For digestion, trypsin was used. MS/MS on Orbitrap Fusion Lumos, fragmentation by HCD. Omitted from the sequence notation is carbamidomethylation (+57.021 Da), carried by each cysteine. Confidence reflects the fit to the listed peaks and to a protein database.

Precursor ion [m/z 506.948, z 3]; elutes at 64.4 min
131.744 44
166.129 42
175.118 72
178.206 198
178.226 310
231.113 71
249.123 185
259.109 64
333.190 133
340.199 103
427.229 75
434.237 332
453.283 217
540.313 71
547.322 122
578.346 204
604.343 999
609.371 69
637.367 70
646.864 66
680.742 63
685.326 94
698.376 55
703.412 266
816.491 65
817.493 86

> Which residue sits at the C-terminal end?
Residue: arginine (R).

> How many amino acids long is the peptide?
Its length is 13 residues.

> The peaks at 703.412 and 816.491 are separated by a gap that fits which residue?
The two peaks differ by 113.079; this matches leucine or isoleucine (L/I), residue mass 113.084.

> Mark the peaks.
{"y1 +R": 175.118, "y3 +GT": 333.190, "y4 +T": 434.237, "y5 +L": 547.322, "y6 +G": 604.343, "y7 +V": 703.412, "y8 +L": 816.491, "y10(2+) +PK(+114.04)": 578.346, "b2-H2O": 259.109, "b5-H2O": 685.326, "a2": 249.123, "int PK(+114.04)": 340.199, "int SPK(+114.04)": 427.229, "int PK(+114.04)L": 453.283, "int SPK(+114.04)L": 540.313, "int PK(+114.04)LVG": 609.371}

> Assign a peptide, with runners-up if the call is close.
EFSPK(+114.04)LVGLTGTR, probability 99%

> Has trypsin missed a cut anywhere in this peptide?
None present.